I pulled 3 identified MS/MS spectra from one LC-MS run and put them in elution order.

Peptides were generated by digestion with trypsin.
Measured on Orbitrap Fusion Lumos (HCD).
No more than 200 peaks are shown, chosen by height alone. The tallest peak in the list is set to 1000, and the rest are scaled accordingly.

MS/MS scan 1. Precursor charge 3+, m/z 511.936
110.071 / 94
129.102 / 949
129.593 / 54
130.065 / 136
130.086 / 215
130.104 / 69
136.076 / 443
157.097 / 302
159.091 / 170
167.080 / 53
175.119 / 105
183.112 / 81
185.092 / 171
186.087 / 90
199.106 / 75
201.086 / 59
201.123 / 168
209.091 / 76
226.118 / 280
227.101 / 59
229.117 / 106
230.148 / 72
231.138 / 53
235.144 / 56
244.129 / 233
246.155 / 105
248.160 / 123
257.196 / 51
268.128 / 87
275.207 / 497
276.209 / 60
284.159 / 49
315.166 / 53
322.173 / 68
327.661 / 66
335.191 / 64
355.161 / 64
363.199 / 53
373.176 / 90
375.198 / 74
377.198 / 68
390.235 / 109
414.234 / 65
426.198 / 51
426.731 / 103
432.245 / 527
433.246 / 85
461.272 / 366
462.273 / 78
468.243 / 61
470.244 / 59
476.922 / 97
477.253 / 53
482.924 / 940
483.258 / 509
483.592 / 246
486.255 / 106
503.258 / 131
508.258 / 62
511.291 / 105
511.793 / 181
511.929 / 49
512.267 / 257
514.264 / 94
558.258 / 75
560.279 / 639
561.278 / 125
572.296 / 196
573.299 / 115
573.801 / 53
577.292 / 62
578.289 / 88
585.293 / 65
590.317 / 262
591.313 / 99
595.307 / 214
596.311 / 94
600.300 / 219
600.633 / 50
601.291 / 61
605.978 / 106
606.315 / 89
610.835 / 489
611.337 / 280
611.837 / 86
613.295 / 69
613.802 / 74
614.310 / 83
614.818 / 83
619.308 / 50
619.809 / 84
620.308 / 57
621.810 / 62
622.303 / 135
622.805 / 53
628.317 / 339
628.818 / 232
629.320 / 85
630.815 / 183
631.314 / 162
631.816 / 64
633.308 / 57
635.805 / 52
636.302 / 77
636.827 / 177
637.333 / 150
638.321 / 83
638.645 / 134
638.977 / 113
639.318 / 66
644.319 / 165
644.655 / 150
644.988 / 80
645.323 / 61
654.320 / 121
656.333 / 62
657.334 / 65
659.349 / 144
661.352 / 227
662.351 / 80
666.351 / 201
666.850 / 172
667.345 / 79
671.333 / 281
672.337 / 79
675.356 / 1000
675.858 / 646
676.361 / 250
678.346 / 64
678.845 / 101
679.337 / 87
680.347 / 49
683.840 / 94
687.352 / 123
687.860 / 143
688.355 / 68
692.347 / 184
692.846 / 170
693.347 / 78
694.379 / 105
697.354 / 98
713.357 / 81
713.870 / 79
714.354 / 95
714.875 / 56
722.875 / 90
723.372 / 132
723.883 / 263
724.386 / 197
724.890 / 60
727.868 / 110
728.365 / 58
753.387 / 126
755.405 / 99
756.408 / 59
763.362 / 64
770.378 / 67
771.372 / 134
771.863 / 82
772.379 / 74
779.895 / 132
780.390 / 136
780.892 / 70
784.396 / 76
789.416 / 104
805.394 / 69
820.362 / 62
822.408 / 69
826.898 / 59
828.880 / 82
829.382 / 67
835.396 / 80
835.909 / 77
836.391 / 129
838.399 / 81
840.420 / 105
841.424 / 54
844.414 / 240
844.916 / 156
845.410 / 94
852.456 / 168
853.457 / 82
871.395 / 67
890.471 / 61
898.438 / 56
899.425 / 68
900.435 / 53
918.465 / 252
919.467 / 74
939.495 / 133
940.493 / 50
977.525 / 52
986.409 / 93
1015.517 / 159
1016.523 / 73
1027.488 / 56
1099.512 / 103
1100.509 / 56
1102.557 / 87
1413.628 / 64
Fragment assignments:
  248.160 y2 +TK
  335.191 y3 +S
  432.245 y4 +P
  595.307 y5 +Y
  694.379 y6 +V
  977.525 y9 +PSV
  610.835 y11^2+ +SR
  675.356 y12^2+ +E
  723.883 y13^2+ +P
  482.924 y13^3+
  185.092 b2 +SP
  654.320 b6
  327.661 b6^2+
  840.420 b8 +SV
  939.495 b9 +V
  470.244 b9^2+
  1102.557 b10 +Y
  600.300 b11^2+ +P
  129.102 y1-H2O
  130.086 y1-NH3
  230.148 y2-H2O
  414.234 y4-H2O
  577.292 y5-H2O
  666.351 y12-H2O^2+
  167.080 b2-H2O
  822.408 b8-H2O
  157.097 a2
  284.159 PSV internal
  136.076 Y immonium
  433.246 y4 iso1
  483.258 y13^3+ iso1
  483.592 y13^3+ iso2
  596.311 y5 iso1
  611.337 y11^2+ iso1
  611.837 y11^2+ iso2
  666.850 y12-H2O^2+ iso1
  675.858 y12^2+ iso1
  676.361 y12^2+ iso2
  724.386 y13^2+ iso1
  724.890 y13^2+ iso2
  841.424 b8 iso1
  940.493 b9 iso1
Candidate peptides:
- SPESRPSVVYPSTK 98%

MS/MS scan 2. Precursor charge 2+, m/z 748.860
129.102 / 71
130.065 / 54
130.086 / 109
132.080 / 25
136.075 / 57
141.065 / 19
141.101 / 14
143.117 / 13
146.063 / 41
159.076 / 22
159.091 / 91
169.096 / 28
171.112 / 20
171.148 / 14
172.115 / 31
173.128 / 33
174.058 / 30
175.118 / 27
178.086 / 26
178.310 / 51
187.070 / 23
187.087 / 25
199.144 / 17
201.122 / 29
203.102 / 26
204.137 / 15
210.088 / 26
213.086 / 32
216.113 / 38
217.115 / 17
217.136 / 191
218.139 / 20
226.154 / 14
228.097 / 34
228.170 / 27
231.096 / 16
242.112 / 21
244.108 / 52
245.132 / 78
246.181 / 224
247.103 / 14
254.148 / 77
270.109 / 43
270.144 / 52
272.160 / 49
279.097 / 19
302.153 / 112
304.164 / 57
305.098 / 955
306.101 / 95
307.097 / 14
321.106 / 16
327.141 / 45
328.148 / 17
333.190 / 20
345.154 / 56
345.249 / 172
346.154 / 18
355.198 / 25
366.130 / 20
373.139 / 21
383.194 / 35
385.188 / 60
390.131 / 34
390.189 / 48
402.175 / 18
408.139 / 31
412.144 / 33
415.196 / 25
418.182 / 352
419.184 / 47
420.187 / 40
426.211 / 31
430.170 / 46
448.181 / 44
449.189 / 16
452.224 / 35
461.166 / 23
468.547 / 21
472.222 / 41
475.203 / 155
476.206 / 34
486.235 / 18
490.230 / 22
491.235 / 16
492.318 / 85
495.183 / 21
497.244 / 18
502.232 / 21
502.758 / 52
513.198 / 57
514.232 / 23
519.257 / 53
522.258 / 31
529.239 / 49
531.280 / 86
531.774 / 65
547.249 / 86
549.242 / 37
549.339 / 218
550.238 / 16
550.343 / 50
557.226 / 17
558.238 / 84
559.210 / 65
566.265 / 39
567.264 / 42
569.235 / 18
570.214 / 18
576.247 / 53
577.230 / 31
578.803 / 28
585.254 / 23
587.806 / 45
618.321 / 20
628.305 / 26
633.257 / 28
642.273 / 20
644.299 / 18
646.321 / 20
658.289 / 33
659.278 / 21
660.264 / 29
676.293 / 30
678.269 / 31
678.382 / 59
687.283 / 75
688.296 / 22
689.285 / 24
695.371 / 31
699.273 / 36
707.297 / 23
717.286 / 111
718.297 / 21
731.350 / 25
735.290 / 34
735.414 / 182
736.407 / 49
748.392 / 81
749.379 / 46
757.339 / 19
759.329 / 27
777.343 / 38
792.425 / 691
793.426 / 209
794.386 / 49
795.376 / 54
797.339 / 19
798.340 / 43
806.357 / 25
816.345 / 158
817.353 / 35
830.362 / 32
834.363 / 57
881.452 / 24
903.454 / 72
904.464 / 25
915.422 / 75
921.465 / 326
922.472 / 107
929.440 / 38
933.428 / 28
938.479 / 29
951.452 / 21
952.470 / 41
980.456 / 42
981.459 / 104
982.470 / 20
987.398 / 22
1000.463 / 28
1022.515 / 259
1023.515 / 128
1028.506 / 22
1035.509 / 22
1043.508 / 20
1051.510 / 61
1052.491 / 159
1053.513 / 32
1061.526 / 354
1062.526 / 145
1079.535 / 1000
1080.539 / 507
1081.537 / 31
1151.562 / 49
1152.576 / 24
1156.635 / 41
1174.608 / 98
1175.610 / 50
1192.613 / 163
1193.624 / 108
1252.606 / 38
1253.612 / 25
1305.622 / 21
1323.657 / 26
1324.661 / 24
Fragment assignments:
  246.181 y2 +VK
  345.249 y3 +V
  492.318 y4 +F
  549.339 y5 +G
  678.382 y6 +E
  792.425 y8 +GG
  921.465 y9 +E
  1022.515 y10 +T
  1079.535 y11 +G
  1192.613 y12 +L
  1323.657 y13 +M
  174.058 b1 +[Acetyl]-M
  305.098 b2 +M
  418.182 b3 +L
  475.203 b4 +G
  576.247 b5 +T
  129.102 y1-H2O
  130.086 y1-NH3
  228.170 y2-H2O
  903.454 y9-H2O
  502.758 y10-H2O^2+
  1061.526 y11-H2O
  1174.608 y12-H2O
  587.806 y12-H2O^2+
  558.238 b5-H2O
  687.283 b6-H2O
  987.398 b10-H2O
  146.063 a1
  390.189 a3
  141.065 GT-H2O internal
  143.117 LG-CO internal
  159.076 GT internal
  171.112 LG internal
  171.148 VV-CO internal
  187.070 EG internal
  199.144 VV internal
  203.102 TE-CO internal
  213.086 TE-H2O internal
  217.136 ML-CO internal
  231.096 TE internal
  245.132 ML internal
  254.148 LGT-H2O internal
  272.160 LGT internal
  302.153 MLG internal
  304.164 GFV internal
  218.139 ML-CO internal iso1
  306.101 b2 iso1
  419.184 b3 iso1
  476.206 b4 iso1
  550.343 y5 iso1
  793.426 y8 iso1
  904.464 y9-H2O iso1
  922.472 y9 iso1
  1023.515 y10 iso1
  1062.526 y11-H2O iso1
  1080.539 y11 iso1
  1081.537 y11 iso2
  1175.610 y12-H2O iso1
  1193.624 y12 iso1
  1324.661 y13 iso1
Candidate peptides:
- [Acetyl]-MMLGTEGGEGFVVK 99%

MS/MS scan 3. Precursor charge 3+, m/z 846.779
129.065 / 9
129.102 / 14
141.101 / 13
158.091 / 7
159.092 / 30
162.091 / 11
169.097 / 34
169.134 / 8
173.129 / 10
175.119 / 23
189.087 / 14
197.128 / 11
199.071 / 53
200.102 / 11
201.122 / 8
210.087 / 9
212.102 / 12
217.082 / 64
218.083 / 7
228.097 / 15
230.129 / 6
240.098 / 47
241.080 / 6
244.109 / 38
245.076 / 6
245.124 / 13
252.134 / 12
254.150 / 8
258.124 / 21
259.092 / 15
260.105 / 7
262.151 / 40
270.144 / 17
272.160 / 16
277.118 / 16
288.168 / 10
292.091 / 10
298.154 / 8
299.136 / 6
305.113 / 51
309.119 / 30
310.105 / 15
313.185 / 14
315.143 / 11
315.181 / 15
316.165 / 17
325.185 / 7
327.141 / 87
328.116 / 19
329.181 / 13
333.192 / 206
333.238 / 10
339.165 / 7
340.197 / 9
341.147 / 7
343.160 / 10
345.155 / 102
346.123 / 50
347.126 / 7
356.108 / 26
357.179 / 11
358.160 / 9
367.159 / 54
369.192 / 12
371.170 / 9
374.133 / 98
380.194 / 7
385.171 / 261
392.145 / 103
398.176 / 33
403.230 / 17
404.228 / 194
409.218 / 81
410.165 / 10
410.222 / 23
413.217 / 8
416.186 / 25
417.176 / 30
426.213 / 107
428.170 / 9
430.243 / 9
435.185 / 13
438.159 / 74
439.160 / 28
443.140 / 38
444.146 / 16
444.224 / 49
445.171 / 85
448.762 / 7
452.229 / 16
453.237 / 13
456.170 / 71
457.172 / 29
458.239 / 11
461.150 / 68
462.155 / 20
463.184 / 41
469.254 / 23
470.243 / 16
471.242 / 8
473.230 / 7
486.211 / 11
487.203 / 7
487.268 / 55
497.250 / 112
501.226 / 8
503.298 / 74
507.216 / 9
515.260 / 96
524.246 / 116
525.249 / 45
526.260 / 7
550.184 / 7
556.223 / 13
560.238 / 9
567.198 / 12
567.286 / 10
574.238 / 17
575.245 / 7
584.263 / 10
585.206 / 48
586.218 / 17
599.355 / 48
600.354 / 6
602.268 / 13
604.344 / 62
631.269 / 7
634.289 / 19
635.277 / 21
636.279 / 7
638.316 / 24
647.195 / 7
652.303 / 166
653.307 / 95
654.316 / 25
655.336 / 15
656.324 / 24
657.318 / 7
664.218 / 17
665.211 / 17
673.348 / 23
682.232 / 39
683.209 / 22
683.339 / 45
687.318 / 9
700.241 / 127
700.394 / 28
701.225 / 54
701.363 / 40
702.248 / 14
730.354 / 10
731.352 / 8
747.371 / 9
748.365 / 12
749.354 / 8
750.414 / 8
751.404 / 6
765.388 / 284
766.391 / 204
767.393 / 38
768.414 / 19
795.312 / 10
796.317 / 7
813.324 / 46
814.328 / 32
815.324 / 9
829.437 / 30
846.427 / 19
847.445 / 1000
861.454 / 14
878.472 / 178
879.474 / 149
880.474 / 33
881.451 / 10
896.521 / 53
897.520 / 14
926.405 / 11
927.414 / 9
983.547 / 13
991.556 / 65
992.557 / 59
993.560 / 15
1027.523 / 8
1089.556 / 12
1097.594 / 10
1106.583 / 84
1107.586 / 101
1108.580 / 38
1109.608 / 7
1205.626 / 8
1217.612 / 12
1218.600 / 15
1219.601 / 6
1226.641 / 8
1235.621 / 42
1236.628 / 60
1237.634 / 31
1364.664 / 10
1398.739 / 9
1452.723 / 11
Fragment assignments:
  403.230 y4
  599.355 y6 +PV
  700.394 y7 +T
  896.521 y9 +PV
  448.762 y9^2+
  983.547 y10 +S
  1097.594 y11 +N
  1226.641 y12 +E
  1398.739 y14 +TA
  1205.626 y23^2+
  200.102 b2 +QA
  313.185 b3 +I
  655.336 b6 +IND
  768.414 b7 +L
  1027.523 b9 +MQ
  129.102 y1-H2O
  329.181 y3-NH3
  638.316 b6-NH3
  750.414 b7-H2O
  751.404 b7-NH3
  881.451 b8-H2O
  600.354 y6 iso1
  897.520 y9 iso1
Candidate peptides:
- QAIINDLMQLTAENSPVTPVGAQK 90%